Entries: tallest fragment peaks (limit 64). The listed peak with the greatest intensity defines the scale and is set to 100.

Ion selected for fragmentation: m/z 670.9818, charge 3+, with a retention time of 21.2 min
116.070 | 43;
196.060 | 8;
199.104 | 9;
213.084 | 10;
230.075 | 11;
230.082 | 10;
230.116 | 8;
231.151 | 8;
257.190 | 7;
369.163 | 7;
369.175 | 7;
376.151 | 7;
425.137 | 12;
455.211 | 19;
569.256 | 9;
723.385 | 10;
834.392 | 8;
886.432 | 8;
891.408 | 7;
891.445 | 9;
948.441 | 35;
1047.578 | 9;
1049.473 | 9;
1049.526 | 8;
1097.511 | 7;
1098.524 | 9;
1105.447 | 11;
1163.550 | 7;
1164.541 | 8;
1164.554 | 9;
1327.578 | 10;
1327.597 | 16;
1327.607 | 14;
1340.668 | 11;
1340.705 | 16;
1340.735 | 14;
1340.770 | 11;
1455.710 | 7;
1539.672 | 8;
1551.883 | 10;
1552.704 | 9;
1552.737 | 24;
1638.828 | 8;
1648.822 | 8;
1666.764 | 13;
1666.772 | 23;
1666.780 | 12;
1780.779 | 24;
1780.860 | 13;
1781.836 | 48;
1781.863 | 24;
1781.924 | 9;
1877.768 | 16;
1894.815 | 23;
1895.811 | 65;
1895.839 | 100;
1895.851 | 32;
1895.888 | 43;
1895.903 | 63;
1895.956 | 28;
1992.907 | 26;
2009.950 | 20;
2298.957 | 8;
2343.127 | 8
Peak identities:
ion	m/z
y(1) +P	116.070
y(2) +N	230.116
y(15)^2	891.445
y(16) +N	1895.888
b(2) +DN	230.075
b(8)	891.408
b(11) +WIH	1327.607
b(14) +PEI	1666.780
b(15) +D	1781.836
b(16) +N	1895.851
b(16)^2	948.441
y(2)-17	213.084
y(5)-18	569.256
y(13)-17	1552.737
y(14)-17^2	834.392
b(4)-17	425.137
b(14)-18	1648.822
int PDY	376.151
int PEID	455.211
Match: DNPDYKGTWIHPEIDNP
ID confidence: strong, 90%
Mods: none
Elemental formula: C90H127N23O30
Calculated mass: 2009.9119 Da
Bond coverage: 7 of 16
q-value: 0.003
Protein: Calreticulin (CALR, P27797)
Species: Homo sapiens
Precursor neutral mass: 2009.924 Da

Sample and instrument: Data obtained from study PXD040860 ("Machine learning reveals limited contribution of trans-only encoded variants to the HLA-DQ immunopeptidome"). The sample originates from Homo sapiens. HLA-DQ-bound peptides were purified with an HLA-DQ-specific antibody from 16 HLA-homozygous B lymphoblastoid cell lines covering 14 frequent HLA-DQ molecules. The data were used to train and evaluate a peptide presentation predictor and to test whether trans-only HLA-DQ alpha/beta variants contribute to the HLA-DQ immunopeptidome. Each cell line's eluate was fractionated by reversed-phase HPLC, and each fraction was run separately. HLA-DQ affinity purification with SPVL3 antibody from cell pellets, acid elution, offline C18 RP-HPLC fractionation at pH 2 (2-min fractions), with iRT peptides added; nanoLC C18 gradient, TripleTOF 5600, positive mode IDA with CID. Sample details: run type: fraction series; strain: IHW09031; material: HLA-homozygous B lymphoblastoid cells; medium: RPMI with 15% fetal bovine serum and sodium pyruvate; extract: HLA-DQ-bound peptides (SPVL3 antibody affinity eluate); fraction: RP-HPLC fraction 21. Take into account that no protease digestion was applied to these peptides. Data were collected on TripleTOF 5600.